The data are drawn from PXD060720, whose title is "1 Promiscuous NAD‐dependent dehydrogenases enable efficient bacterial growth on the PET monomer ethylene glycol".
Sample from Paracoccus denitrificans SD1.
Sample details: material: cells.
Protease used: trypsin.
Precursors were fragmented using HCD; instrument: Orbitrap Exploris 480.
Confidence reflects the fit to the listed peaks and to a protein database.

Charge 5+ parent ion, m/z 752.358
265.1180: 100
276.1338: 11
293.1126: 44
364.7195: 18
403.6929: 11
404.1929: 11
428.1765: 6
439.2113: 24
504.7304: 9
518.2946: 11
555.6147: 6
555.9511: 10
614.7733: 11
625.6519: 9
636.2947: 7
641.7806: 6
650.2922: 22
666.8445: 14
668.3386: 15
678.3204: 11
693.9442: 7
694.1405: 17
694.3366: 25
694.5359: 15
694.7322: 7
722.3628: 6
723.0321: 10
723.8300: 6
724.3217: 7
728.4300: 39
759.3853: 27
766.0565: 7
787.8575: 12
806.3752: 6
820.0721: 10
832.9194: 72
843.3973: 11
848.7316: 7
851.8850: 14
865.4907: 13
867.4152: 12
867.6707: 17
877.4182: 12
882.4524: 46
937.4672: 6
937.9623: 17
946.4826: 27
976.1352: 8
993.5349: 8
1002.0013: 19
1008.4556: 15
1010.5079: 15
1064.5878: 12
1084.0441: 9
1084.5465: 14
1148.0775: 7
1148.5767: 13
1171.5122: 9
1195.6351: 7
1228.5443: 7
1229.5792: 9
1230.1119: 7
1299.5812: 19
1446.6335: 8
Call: YEPSNELHQAMYGAFQQVFGQHMAQHPIELTR - 0.99
Modifications: none
Molecular formula: C167H245N47O49S2
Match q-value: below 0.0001
From protein: Cobyrinic acid a,c-diamide synthase (Pden_2913, A1B653)
Location: 349-380
Measured neutral mass: 3756.754 Da
Order not fixed by the main ion series: Y1-E2, P3-M11, G13-A14, G20-Q21, P27-I28, E29-R32
Fragment ions: a2 (265.1180), internal FQ (276.1338), b2 (293.1126), y6++ (364.7195), internal FQQ (404.1929), internal EPSN (428.1765), y4 (518.2946), y14+++ (555.6147), y14+++ isotope (555.9511), b11-H2O++ (641.7806), y11++ (666.8445), internal PSNELH (678.3204), y12-NH3++ (722.3628), y18+++ (723.0321), y6 (728.4300), y13++ (759.3853), y21+++ (820.0721), y14++ (832.9194), y7 (865.4907), y15++ (882.4524), y16-H2O++ (937.4672), y16-NH3++ (937.9623), y16++ (946.4826), y8 (993.5349), y17-NH3++ (1002.0013), y17++ (1010.5079), y9 (1064.5878), y18++ (1084.0441), y18++ isotope (1084.5465), y20++ (1148.0775), y20++ isotope (1148.5767), y10 (1195.6351)